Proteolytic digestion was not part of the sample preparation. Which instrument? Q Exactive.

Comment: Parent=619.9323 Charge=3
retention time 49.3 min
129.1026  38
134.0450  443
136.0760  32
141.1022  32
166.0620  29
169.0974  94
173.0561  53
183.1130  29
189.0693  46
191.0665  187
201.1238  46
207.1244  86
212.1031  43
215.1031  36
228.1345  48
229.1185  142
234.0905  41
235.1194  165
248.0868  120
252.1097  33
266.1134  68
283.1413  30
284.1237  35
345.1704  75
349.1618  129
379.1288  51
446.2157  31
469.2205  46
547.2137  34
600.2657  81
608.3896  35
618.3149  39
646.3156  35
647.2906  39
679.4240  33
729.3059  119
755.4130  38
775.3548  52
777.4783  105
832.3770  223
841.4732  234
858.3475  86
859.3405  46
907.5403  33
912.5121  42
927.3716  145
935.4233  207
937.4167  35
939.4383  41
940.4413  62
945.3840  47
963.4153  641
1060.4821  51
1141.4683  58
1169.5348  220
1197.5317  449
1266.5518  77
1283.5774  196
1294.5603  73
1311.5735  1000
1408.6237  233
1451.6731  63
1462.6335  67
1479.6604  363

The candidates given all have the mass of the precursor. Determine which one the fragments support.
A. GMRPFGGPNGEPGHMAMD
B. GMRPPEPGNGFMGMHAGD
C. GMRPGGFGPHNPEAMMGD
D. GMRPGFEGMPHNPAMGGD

D, sequence GMRPGFEGMPHNPAMGGD. The b and y ions that match come to 5 for A, 5 for B, 4 for C and 15 for D.

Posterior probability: 99%
Annotated peaks:
| m/z | ion |
|---|---|
| 134.05 | y1 |
| 191.07 | y2 |
| 248.09 | y3 |
| 379.13 | y4 |
| 547.21 | y6 |
| 189.07 | b2 |
| 345.17 | b3 |
| 646.32 | b6 |
| 775.35 | b7 |
| 832.38 | b8 |
| 963.42 | b9 |
| 1197.53 | b11 |
| 1311.57 | b12 |
| 1408.62 | b13 |
| 1479.66 | b14 |
| 173.06 | y2-H2O |
| 647.29 | b12-H2O++ |
| 1462.63 | b14-NH3 |
| 618.31 | a6 |
| 935.42 | a9 |
| 1169.53 | a11 |
| 1283.58 | a12 |
| 1451.67 | a14 |
| 141.10 | PA-CO internal |
| 169.10 | PA internal |
| 207.12 | PH-CO internal |
| 212.10 | NP internal |
| 235.12 | PH internal |
| 252.11 | HN internal |
| 283.14 | NPA internal |
| 349.16 | PHN internal |
| 446.22 | PHNP internal |